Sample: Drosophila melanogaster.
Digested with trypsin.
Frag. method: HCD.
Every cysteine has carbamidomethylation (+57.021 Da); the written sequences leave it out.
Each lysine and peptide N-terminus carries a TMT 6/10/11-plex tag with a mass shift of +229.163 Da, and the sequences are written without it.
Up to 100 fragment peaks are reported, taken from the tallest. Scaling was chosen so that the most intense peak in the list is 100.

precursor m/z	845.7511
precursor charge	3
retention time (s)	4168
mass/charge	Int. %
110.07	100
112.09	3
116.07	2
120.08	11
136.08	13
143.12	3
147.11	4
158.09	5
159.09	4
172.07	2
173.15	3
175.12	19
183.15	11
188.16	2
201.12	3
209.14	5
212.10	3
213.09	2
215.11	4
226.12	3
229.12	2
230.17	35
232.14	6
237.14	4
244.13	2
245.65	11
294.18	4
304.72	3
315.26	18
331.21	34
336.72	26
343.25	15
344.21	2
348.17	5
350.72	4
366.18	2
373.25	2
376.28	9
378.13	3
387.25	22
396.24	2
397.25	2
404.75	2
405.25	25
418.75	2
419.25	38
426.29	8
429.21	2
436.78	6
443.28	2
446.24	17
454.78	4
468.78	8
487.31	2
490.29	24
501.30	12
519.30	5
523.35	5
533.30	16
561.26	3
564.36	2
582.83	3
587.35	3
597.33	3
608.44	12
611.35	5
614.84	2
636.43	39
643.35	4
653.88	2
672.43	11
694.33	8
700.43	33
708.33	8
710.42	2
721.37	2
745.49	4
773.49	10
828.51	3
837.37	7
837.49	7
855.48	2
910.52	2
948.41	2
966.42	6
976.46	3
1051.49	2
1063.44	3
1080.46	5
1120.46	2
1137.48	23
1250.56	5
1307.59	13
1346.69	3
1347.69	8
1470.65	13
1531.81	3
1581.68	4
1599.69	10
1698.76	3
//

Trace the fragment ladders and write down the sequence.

Precursor neutral mass is 2534.231 Da (m/z 845.7511, charge state 3+).

y ladder, read from the C-terminal end, beginning with water plus a proton (19.018):
y1 175.12: +156.10 = R
y2 232.14: +57.02 = G
y3 331.21: +99.07 = V
y4 446.24: +115.03 = D
y5 561.26: +115.02 = D
y6 708.33: +147.07 = F
y7 837.37: +129.04 = E
y8 966.42: +129.05 = E
y9 1080.46: +114.04 = N
y10 1137.48: +57.02 = G
y11 1250.56: +113.08 = L/I
y12 1307.59: +57.03 = G
y13 1470.65: +163.06 = Y
y14 1599.69: +129.04 = E
y15 1698.76: +99.07 = V
The whole peptide (MH+) lies 836.48 above the last y ion, matching a gap, left open

b ladder as read from the N-terminus, with a proton (1.007) as the base:
b1 343.25: +342.24 = L/I with the terminal +229.16
b2 490.29: +147.04 = M(+15.99)
b3 587.35: +97.06 = P
b4 700.43: +113.08 = L/I
b5 837.49: +137.06 = H

The matched peptide is IM[Oxidation]PIHVEYGIGNEEFDDVGR, calculated mass 2534.231 Da. The steps do not tell L from I, so the letters chosen there are not shown by the ladders.

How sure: very strong
Interpreted peaks: 110.07 (immonium H), 112.09 (immonium R-NH3), 120.08 (immonium F), 136.08 (immonium Y), 158.09 (y1-NH3), 172.07 (internal-GN), 175.12 (y1), 201.12 (internal-VE-CO), 209.14 (internal-HV-CO), 215.11 (y2-NH3), 229.12 (internal-VE), 230.17 (tag ion), 232.14 (y2), 237.14 (internal-HV), 315.26 (a1), 331.21 (y3), 343.25 (b1), 348.17 (internal-HVE-H2O), 366.18 (internal-HVE), 378.13 (internal-FDD), 419.25 (b5 2+), 426.29 (b2-CH4SO), 429.21 (y4-NH3), 446.24 (y4), 468.78 (b6 2+), 490.29 (b2), 523.35 (b3-CH4SO), 533.30 (b7 2+), 561.26 (y5), 587.35 (b3), 614.84 (b8 2+), 636.43 (b4-CH4SO), 643.35 (b9 2+), 672.43 (a4), 700.43 (b4), 708.33 (y6), 773.49 (b5-CH4SO), 837.37 (y7), 837.49 (b5), 948.41 (y8-H2O), 966.42 (y8), 1063.44 (y9-NH3), 1080.46 (y9), 1120.46 (y10-NH3), 1137.48 (y10), 1250.56 (y11), 1307.59 (y12), 1470.65 (y13), 1581.68 (y14-H2O), 1599.69 (y14), 1698.76 (y15)